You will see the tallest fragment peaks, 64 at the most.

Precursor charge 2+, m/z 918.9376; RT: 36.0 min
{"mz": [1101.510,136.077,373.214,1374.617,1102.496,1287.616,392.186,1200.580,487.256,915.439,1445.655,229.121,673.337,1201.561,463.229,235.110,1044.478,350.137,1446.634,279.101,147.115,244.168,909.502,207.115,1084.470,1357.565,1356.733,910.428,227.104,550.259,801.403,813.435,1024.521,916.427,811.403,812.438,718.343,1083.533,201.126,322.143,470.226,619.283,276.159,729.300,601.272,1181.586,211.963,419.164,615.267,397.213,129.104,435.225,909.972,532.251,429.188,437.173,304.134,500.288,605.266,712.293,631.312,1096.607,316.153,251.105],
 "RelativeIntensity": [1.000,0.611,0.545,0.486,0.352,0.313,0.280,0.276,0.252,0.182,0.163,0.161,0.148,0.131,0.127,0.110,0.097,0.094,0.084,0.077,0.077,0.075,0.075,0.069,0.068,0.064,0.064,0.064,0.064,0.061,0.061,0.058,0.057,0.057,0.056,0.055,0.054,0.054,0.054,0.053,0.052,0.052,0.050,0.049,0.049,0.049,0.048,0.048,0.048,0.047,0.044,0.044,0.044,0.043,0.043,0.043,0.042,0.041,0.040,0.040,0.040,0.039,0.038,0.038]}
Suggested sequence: DLASYSVVM[Oxidation]VDEAHER (50%)
Fragment ions: 136.08: imm(Y) | 201.13: a2 | 229.12: b2 | 304.13: internal ASY-H2O | 322.14: internal ASY | 435.23: internal LASY | 532.25: b5-H2O | 550.26: b5 | 619.28: b6-H2O | 718.34: b7-H2O | 910.43: precursor-NH3^2+ | 1101.51: y9 | 1200.58: y10 | 1287.62: y11

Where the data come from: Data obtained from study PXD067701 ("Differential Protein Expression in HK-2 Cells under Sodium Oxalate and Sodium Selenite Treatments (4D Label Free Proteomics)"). Sample from Homo sapiens. Conditions of this sample: strain: HK-2; material: cells; treatment: sodium oxalate. Proteolysis was carried out with trypsin. The instrument in this experiment was Q Exactive; ions were fragmented by HCD.